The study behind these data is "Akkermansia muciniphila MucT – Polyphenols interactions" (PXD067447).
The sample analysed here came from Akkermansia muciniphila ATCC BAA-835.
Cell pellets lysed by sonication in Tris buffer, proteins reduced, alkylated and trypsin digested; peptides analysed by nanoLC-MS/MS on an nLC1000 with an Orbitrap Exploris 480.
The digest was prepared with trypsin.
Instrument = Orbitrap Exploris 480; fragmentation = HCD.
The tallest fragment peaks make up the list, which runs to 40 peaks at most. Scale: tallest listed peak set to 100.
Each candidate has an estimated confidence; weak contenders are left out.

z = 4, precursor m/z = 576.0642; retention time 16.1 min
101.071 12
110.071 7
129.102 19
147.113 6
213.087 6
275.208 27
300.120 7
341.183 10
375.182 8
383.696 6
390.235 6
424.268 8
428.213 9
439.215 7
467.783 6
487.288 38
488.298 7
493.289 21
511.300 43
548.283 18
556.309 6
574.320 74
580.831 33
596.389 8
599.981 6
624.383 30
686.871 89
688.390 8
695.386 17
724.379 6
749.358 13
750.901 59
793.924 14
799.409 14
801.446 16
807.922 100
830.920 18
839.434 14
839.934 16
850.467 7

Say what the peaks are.
101.07 immonium Q; 129.10 y1-H2O; 147.11 y1; 213.09 int(PD); 275.21 y2; 300.12 int(SPD); 341.18 int(PDK); 390.24 y3; 424.27 b4; 428.21 int(SPDK); 467.78 b9++; 487.29 y4; 493.29 b5-H2O; 511.30 b5; 556.31 y5-H2O; 574.32 y5; 580.83 b11++; 596.39 a6; 624.38 b6; 686.87 b13++; 750.90 b14++; 799.41 b15-NH3++; 801.45 y7; 807.92 b15++; 830.92 y15-NH3++; 839.43 y15++; 839.93 y15++ 13C

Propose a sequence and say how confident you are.
RPAVSLPGRPEPDQNISPDKK (confidence 99%)

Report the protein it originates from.
TonB C-terminal domain-containing protein (Amuc_1224, B2URG4), residues 130 to 150.

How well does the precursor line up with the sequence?
The m/z should be 576.0632 in theory, so the error is +1.7 ppm.